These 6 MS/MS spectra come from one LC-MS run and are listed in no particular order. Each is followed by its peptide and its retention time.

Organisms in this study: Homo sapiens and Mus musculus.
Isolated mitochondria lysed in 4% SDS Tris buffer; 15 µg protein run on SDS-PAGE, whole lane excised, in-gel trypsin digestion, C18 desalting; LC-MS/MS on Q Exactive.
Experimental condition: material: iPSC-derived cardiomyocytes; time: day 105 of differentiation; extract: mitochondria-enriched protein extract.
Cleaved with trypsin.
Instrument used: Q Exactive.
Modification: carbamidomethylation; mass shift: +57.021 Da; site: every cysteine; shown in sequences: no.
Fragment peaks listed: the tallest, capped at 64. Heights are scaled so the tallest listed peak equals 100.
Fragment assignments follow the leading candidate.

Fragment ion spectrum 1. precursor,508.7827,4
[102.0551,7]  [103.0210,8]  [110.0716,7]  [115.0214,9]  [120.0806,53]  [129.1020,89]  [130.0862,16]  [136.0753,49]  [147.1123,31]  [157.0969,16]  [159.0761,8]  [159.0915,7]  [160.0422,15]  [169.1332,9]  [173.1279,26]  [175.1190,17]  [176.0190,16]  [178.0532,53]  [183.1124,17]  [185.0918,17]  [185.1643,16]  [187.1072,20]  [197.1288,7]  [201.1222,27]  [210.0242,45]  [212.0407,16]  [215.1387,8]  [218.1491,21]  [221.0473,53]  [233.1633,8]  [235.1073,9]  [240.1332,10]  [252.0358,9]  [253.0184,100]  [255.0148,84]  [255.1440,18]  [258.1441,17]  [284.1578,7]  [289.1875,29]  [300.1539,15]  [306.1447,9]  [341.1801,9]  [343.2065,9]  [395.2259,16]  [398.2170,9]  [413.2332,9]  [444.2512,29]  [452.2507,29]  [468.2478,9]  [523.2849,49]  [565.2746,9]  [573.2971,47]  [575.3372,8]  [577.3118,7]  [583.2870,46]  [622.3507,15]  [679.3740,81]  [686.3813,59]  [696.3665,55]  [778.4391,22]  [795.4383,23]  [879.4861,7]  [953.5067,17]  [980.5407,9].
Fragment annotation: 147.11 (y1); 218.15 (y2); 289.19 (y3); 452.25 (y4); 523.28 (y5); 622.35 (y6); 679.37 (y7); 778.44 (y8); 879.49 (y9); 980.54 (y10); 583.29 (b5); 696.37 (b6); 795.44 (b7); 398.22 (b7²⁺); 953.51 (b9); 577.31 (b11²⁺); 129.10 (y1-H2O); 130.09 (y1-NH3); 201.12 (y2-NH3); 565.27 (b5-H2O); 468.25 (b9-H2O²⁺); 240.13 (internal VTG-H2O); 258.14 (internal VTG); 306.14 (internal AYA); 120.08 (imm F); 136.08 (imm Y)
Call: KGFSYLVTGVTTVGVAYAAK [very strong, 99%]
RT: 167.7 min

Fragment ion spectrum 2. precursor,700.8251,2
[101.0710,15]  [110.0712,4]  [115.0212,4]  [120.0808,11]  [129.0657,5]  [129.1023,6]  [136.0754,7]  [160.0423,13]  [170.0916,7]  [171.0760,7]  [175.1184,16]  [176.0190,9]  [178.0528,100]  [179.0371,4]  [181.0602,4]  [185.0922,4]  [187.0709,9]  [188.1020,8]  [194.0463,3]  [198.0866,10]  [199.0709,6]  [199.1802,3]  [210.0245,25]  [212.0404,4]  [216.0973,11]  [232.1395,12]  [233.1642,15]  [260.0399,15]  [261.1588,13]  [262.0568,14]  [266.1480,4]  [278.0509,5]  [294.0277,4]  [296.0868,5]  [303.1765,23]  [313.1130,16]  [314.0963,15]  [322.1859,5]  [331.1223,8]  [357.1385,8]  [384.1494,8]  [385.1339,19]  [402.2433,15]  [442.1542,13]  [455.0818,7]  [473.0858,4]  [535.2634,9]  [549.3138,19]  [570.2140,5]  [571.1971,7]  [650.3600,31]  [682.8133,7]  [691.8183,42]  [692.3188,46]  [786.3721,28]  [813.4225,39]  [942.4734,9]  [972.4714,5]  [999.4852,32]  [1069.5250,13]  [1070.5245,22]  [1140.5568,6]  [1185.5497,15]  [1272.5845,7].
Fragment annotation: 175.12 (y1); 232.14 (y2); 303.18 (y3); 402.24 (y4); 549.31 (y5); 650.36 (y6); 813.42 (y7); 942.47 (y8); 999.49 (y9); 1070.52 (y10); 1185.55 (y11); 1272.58 (y12); 216.10 (b2); 331.12 (b3); 198.09 (b2-H2O); 199.07 (b2-NH3); 313.11 (b3-H2O); 314.10 (b3-NH3); 384.15 (b4-H2O); 385.13 (b4-NH3); 442.15 (b5-NH3); 570.21 (b6-H2O); 571.20 (b6-NH3); 101.07 (a1); 188.10 (a2); 691.82 (p-H2O²⁺); 129.07 (internal AG); 187.07 (internal DA); 120.08 (imm F); 136.08 (imm Y); 692.32 (p-H2O²⁺ iso1)
Call: QSDAGEYTFVAGR [very strong, 99%]
RT: 101.0 min

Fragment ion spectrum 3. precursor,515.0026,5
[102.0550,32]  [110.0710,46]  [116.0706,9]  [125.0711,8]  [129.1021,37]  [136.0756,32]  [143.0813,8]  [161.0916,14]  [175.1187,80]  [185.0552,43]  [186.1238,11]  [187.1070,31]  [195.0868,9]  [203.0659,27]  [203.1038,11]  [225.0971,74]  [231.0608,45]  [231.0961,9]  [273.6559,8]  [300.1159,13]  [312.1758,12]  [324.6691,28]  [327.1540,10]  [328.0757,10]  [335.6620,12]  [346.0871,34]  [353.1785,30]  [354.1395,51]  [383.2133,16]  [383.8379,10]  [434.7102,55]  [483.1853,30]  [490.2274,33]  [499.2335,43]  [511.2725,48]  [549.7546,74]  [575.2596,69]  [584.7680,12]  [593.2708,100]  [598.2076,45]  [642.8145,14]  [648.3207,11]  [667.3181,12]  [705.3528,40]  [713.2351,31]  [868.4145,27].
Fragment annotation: 175.12 (y1); 312.18 (y2); 383.21 (y3); 511.27 (y4); 324.67 (y5²⁺); 705.35 (y6); 353.18 (y6²⁺); 868.41 (y7); 434.71 (y7²⁺); 499.23 (y8²⁺); 549.75 (y9²⁺); 593.27 (y10²⁺); 225.10 (b2); 354.14 (b3); 483.19 (b4); 598.21 (b5); 713.24 (b6); 490.23 (y8-H2O²⁺); 187.11 (internal VS); 195.09 (internal GH); 203.07 (internal DD-CO); 203.10 (internal TE-CO); 231.06 (internal DD); 231.10 (internal TE); 346.09 (internal DDD); 102.06 (imm E); 110.07 (imm H); 136.08 (imm Y)
Call: SHEEDDNDDDDVSTEYGHQAHR [very strong, 99%]
RT: 37.7 min

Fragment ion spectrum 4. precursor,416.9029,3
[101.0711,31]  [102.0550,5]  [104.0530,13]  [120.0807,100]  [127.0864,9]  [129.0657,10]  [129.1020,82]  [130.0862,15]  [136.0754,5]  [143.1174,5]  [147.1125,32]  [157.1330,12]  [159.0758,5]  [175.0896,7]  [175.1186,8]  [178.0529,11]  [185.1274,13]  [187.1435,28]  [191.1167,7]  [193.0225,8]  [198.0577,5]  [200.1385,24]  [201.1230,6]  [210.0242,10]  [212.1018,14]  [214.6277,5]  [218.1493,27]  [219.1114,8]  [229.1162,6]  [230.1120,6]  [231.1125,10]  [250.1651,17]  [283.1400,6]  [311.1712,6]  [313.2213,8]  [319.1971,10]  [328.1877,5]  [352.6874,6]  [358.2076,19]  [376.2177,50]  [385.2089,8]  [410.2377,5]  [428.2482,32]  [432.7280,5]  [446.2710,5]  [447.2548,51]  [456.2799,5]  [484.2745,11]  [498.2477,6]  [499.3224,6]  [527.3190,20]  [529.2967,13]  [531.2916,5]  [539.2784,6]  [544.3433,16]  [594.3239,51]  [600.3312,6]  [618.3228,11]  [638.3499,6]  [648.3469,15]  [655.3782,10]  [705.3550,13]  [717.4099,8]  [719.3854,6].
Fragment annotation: 147.11 (y1); 218.15 (y2); 319.20 (y3); 376.22 (y4); 447.25 (y5); 594.32 (y6); 200.14 (b2); 313.22 (b3); 428.25 (b4); 214.63 (b4²⁺); 527.32 (b5); 655.38 (b6); 328.19 (b6²⁺); 129.10 (y1-H2O); 130.09 (y1-NH3); 201.12 (y2-NH3); 358.21 (y4-H2O); 705.36 (y7-NH3); 352.69 (y7-H2O²⁺); 410.24 (b4-H2O); 638.35 (b6-NH3); 499.32 (a5); 129.07 (internal AG); 159.08 (internal GT); 191.12 (internal FA-CO); 212.10 (internal AGT-H2O); 219.11 (internal FA); 229.12 (internal LD); 230.11 (internal AGT); 456.28 (internal KLDV); 101.07 (imm Q); 120.08 (imm F)
Call: AKLDVQFAGTAK [very strong, 99%]
RT: 77.1 min

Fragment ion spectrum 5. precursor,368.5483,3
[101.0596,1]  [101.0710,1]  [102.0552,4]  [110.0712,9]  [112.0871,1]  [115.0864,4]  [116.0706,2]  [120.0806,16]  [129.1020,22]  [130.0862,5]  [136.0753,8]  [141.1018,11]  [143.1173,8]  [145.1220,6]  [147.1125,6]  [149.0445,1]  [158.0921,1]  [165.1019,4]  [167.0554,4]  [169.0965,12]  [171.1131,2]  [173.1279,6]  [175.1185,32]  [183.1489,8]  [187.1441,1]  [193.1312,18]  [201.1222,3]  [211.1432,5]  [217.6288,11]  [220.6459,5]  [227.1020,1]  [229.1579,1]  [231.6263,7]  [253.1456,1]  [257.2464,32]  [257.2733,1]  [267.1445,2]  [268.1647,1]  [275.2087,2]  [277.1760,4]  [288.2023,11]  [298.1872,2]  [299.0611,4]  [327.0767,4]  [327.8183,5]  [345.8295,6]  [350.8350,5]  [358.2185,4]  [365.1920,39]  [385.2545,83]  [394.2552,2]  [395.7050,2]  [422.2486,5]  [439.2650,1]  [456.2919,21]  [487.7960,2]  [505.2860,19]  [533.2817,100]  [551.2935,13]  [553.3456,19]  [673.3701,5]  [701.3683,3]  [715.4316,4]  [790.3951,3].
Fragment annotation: 175.12 (y1); 288.20 (y2); 385.25 (y3); 193.13 (y3²⁺); 456.29 (y4); 553.35 (y5); 277.18 (y5²⁺); 487.80 (y9²⁺); 227.10 (b2); 551.29 (b5); 158.09 (y1-NH3); 365.19 (b3-H2O); 231.63 (b4-H2O²⁺); 533.28 (b5-H2O); 267.14 (b5-H2O²⁺); 701.37 (b7-H2O); 102.06 (a1); 141.10 (internal PA-CO); 169.10 (internal PA); 183.15 (internal PI-CO); 211.14 (internal PI); 422.25 (internal PRPA); 112.09 (imm R-NH3)
Call: EPRPAPAPIR [very strong, 99%]
RT: 39.0 min

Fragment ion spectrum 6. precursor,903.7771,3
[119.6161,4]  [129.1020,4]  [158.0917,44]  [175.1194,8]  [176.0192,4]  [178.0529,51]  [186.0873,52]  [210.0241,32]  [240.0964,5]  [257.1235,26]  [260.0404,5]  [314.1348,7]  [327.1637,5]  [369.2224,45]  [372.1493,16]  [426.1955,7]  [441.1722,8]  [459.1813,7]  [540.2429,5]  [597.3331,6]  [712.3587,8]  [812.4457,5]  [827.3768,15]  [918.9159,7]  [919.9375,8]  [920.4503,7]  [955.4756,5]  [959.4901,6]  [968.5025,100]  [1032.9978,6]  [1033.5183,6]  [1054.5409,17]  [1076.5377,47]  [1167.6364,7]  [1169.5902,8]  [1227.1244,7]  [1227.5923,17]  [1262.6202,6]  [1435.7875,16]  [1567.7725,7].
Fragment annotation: 175.12 (y1); 369.22 (y3); 597.33 (y5); 712.36 (y6); 827.38 (y7); 955.48 (y8); 1054.54 (y9); 1167.64 (y10); 968.50 (y18²⁺); 1076.54 (y20²⁺); 1169.59 (y22²⁺); 1262.62 (y24²⁺); 186.09 (b2); 257.12 (b3); 372.15 (b4); 459.18 (b5); 959.49 (y18-H2O²⁺); 240.10 (b3-NH3); 441.17 (b5-H2O); 540.24 (b6-H2O); 158.09 (a2); 314.13 (internal SEP)
Call: NAADSVSEPSESTGPIIVKDDVEPPR [very strong, 99%]
RT: 125.1 min